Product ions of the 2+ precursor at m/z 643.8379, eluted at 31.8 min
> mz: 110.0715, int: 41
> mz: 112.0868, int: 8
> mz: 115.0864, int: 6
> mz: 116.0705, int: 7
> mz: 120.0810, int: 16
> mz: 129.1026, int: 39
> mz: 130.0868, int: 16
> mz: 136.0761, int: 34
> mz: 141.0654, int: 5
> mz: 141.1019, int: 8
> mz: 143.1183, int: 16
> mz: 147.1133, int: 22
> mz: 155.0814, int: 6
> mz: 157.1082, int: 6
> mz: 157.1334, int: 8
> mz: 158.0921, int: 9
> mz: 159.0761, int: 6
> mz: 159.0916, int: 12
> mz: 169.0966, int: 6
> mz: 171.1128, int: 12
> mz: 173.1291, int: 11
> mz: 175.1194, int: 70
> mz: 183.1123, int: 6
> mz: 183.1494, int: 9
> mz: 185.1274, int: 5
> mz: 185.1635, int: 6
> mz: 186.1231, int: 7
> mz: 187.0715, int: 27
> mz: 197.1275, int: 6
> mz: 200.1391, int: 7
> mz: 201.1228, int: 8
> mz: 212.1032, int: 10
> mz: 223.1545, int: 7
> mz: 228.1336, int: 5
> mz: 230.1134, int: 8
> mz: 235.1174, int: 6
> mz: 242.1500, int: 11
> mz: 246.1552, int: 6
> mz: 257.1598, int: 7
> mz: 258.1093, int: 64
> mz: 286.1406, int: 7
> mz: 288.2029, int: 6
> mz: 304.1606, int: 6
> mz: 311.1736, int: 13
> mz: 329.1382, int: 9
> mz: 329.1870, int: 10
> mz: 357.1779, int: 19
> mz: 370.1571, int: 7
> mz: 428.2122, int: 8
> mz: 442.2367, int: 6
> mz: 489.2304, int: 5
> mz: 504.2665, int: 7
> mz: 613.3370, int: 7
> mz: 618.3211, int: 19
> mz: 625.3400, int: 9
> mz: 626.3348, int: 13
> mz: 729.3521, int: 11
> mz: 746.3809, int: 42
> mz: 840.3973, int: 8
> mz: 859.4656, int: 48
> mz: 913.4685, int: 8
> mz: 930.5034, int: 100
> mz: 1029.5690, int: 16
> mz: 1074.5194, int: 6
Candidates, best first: {"ADAVAIQNSLER": "99%"}
Chemical formula: C53H91N17O20; Monoisotopic mass: 1285.6626 Da; Bonds covered: 8 of 11; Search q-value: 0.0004; Neutral mass: 1285.661 Da; Order not shown by the fragments: A1-D2, N8-L10
Fragment annotation: 175.1194 is y1+, 304.1606 is y2+, 618.3211 is y5+, 746.3809 is y6+, 859.4656 is y7+, 930.5034 is y8+, 1029.5690 is y9+, 187.0715 is b2+, 258.1093 is b3+, 357.1779 is b4+, 428.2122 is b5+, 157.1082 is y1-H2O+, 158.0921 is y1-NH3+, 729.3521 is y6-NH3+, 913.4685 is y8-NH3+, 159.0761 is a2+, 230.1134 is a3+, 143.1183 is int(AV-CO), 157.1334 is int(AI-CO), 171.1128 is int(AV), 173.1291 is int(SL-CO), 183.1123 is int(SL-H2O), 185.1274 is int(AI), 201.1228 is int(SL), 242.1500 is int(IQ), 286.1406 is int(DAV), 112.0868 is imm(R-NH3)

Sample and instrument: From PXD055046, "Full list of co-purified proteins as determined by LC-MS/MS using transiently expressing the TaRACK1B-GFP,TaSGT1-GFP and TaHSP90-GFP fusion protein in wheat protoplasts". Sample source (organism): Triticum aestivum. Sample conditions: material: protoplasts; genotype: transient expression of TaSGT1-GFP; treatment: bait TaSGT1-GFP; time: 16 h after transfection; extract: immunoprecipitation eluate. Digestion: trypsin. The spectra were recorded with HCD fragmentation.